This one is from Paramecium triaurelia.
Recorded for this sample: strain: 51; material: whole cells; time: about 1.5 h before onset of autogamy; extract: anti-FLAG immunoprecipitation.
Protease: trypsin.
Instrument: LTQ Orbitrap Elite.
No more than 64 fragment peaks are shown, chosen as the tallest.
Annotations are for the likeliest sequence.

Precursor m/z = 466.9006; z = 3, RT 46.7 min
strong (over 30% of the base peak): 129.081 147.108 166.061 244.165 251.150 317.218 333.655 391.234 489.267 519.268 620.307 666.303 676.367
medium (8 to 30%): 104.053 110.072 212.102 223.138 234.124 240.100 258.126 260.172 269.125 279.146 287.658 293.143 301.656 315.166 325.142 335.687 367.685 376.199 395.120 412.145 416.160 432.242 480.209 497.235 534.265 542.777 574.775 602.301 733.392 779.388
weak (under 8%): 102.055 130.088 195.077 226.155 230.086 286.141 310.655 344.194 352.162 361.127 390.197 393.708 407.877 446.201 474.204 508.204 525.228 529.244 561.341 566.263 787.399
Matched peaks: {"317.218": "y3+", "432.242": "y4+", "489.267": "y5+", "620.307": "y6+", "310.655": "y6++", "733.392": "y7+", "574.775": "y11++", "251.150": "b2+", "519.268": "b5+", "666.303": "b6+", "333.655": "b6++", "779.388": "b7+", "390.197": "b7++", "130.088": "y1-NH3+", "542.777": "y11-CH4SO++", "566.263": "y11-NH3++", "602.301": "b6-CH4SO+", "325.142": "b6-NH3++", "269.125": "internal PGN", "286.141": "internal N(+0.98)GL", "416.160": "internal PGNM(+15.99)", "529.244": "internal PGNM(+15.99)L", "104.053": "imm(M)", "110.072": "imm(H)"}
Assignment: IHPGNM(+15.99)LMGN(+0.98)GLK, good; IHP(+15.99)GNMLMGN(+0.98)GLK, speculative
PTMs: oxidation on M6 and deamidation on N10; Elemental formula: C59H99N17O18S2; Monoisotopic mass: 1397.6795 Da; Explained intensity: 52%; Bonds covered: 7 of 12; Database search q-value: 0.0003; Observed mass: 1397.680 Da; Order not fixed by the main ion series: I1-H2, P3-N5, G11-K13